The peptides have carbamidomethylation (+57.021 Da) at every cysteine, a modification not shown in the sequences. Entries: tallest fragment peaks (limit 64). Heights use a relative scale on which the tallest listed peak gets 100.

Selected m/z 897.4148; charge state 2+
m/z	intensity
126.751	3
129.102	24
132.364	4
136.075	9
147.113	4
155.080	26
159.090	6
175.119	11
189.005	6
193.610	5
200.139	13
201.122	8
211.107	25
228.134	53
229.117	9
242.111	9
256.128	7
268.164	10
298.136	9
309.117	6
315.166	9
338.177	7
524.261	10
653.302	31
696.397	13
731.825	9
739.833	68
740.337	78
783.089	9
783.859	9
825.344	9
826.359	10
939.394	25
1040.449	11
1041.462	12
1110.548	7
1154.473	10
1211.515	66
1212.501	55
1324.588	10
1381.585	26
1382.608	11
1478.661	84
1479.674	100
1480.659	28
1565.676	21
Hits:
  DLSPGLGNTNGDEWYR - 90%
Modifications: none
Chemical formula: C77H112N22O28
Backbone bonds with an ion: 12 of 15
Observed mass: 1792.815 Da
What each peak is:
126.751	3	?
129.102	24	?
132.364	4	?
136.075	9	Imm-Y
147.113	4	?
155.080	26	int PG
159.090	6	Imm-W
175.119	11	y1
189.005	6	?
193.610	5	?
200.139	13	?
201.122	8	a2
211.107	25	b2-H2O
228.134	53	int GLG
229.117	9	b2
242.111	9	int SPG
256.128	7	?
268.164	10	int PGL
298.136	9	b3-H2O
309.117	6	?
315.166	9	?
338.177	7	y2
524.261	10	y3
653.302	31	y4
696.397	13	?
731.825	9	?
739.833	68	y13²⁺
740.337	78	y13²⁺ 13C
783.089	9	?
783.859	9	?
825.344	9	y6
826.359	10	?
939.394	25	y7
1040.449	11	y8
1041.462	12	y8 13C
1110.548	7	?
1154.473	10	y9
1211.515	66	y10
1212.501	55	?
1324.588	10	y11
1381.585	26	?
1382.608	11	?
1478.661	84	y13
1479.674	100	y13 13C
1480.659	28	?
1565.676	21	y14

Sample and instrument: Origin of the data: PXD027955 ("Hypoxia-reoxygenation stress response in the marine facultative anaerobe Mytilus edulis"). The sample derives from Mytilus edulis. Recorded for this sample: material: digestive gland mitochondria; extract: phosphoprotein enrichment; treatment: hypoxia-reoxygenation (10 min anoxia, 15 min reoxygenation). Peptides were produced with trypsin as the protease. The instrument was Q Exactive.